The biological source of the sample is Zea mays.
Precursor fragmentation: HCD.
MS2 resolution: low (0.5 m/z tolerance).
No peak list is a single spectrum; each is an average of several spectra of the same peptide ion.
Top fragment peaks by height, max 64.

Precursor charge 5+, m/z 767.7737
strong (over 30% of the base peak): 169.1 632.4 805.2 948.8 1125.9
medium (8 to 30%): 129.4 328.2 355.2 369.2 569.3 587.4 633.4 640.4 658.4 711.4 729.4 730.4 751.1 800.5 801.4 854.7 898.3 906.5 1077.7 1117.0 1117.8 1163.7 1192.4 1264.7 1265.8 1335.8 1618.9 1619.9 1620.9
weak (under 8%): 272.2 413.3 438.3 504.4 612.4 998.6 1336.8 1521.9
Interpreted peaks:
1125.9	y20^2
632.4	y5
948.8	y17^2
805.2	y14^2
633.4	y5 isotope
751.1	y20^3
898.3	y16^2
729.4	b7
800.5	b8
640.4	b6-H2O
854.7	y15^2
1117.0	y20-H2O^2
569.3	b5-H2O
711.4	b7-H2O
658.4	b6
369.2	b3-H2O
1192.4	b33^3
801.4	b8 isotope
730.4	b7 isotope
587.4	b5
Best candidate: EQEEAAAASEELPVMPWATSVASGYTLLRDPHHNK
Estimated confidence: 0.90
Formula: C167H256N46O56S; Theoretical neutral mass: 3833.8319 Da; Bond coverage: 11 of 34